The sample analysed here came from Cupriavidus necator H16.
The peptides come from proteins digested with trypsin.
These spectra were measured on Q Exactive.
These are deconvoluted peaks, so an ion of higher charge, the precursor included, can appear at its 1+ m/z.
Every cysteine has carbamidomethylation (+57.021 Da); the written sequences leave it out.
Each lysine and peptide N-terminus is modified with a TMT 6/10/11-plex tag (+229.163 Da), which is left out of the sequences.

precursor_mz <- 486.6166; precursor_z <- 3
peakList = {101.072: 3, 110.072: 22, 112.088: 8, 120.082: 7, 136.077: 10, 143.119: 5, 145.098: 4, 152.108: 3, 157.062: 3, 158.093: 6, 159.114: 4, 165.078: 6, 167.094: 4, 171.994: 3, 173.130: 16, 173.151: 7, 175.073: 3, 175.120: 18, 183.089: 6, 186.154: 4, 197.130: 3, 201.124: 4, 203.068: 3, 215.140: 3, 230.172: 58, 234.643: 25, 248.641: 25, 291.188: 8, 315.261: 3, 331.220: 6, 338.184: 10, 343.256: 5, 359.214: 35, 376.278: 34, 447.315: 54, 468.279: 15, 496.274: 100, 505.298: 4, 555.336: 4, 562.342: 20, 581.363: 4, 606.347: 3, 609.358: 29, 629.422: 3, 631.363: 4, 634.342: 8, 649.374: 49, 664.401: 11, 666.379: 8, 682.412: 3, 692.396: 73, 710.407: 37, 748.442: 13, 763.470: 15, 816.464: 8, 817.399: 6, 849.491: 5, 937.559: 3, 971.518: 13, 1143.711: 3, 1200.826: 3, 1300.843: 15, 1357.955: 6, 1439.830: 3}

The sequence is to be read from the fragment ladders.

The precursor at m/z 486.6166, charge 3+, has a neutral mass of 1456.828 Da.

From a start of water plus a proton (19.018), the y ions read from the C-terminal end:
y1 376.278: +357.260 = K(+229.16)
y2 447.315: +71.037 = A
y3 562.342: +115.027 = D
y4 649.374: +87.032 = S
y5 748.442: +99.068 = V
y6 849.491: +101.049 = T
Whole peptide (MH+) minus the last y ion: 608.34 = a gap, not read here

Take a proton (1.007) as the start and read the b series from the N-terminus:
b1 359.214: +358.207 = E with the terminal +229.16
b2 496.274: +137.060 = H
b3 609.358: +113.084 = L/I
b4 710.407: +101.049 = T

The matched sequence, EHLTVSDAK, has a theoretical mass of 1456.829 Da. The masses do not tell L from I, so that choice is not read from the ladders.

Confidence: confident
Fragment matches: 110.07 [immonium H], 173.13 [internal TV-CO], 175.07 [internal SD-CO], 197.13 [internal LT-H2O], 201.12 [internal TV], 203.07 [internal SD], 215.14 [internal LT], 230.17 [whole tag], 248.64 [b2++], 331.22 [a1], 359.21 [b1], 376.28 [y1], 447.32 [y2], 468.28 [a2], 496.27 [b2], 562.34 [y3], 581.36 [a3], 609.36 [b3], 631.36 [y4-H2O], 649.37 [y4], 682.41 [a4], 692.40 [b4-H2O], 710.41 [b4], 748.44 [y5], 849.49 [y6]